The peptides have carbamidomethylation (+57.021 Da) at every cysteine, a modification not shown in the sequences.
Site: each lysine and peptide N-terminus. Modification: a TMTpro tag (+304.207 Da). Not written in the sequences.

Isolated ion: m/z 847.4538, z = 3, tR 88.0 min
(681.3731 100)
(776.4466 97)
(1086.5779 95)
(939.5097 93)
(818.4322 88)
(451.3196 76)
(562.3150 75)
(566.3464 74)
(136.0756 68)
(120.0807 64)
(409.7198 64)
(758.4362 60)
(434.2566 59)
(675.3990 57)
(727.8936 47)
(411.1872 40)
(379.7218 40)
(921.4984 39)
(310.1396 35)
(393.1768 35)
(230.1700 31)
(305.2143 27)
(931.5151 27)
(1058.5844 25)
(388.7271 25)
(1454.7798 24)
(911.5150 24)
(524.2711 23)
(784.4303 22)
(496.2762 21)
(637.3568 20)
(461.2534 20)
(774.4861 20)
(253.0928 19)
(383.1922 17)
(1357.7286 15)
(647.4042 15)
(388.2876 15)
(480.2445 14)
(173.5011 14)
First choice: EQLTYFPPDTLLHDDK
ID confidence: secure
Also possible: none in contention
Modified residues: only the fixed ones
Precursor error: -2.4 ppm
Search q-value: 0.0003
Explained peaks: F immonium at 120.0807, Y immonium at 136.0756, int HD at 253.0928, intact tag at 305.2143, int PPD at 310.1396, y4^2+ at 409.7198, int PPDT at 411.1872, b1 at 434.2566, y1 at 451.3196, int PPDTL at 524.2711, b2 at 562.3150, y2 at 566.3464, int PPDTLL at 637.3568, a3 at 647.4042, b3 at 675.3990, y3 at 681.3731, y10^2+ at 727.8936, b4-H2O at 758.4362, b4 at 776.4466, y4 at 818.4322, a5 at 911.5150, b5-H2O at 921.4984, y5 at 931.5151, b5 at 939.5097, a6 at 1058.5844, b6 at 1086.5779, y9 at 1357.7286, y10 at 1454.7798

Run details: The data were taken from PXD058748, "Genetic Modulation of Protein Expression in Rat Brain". This one is from Rattus norvegicus. The sample: material: whole brain. Protease: trypsin. Which instrument and fragmentation? Orbitrap Fusion and HCD.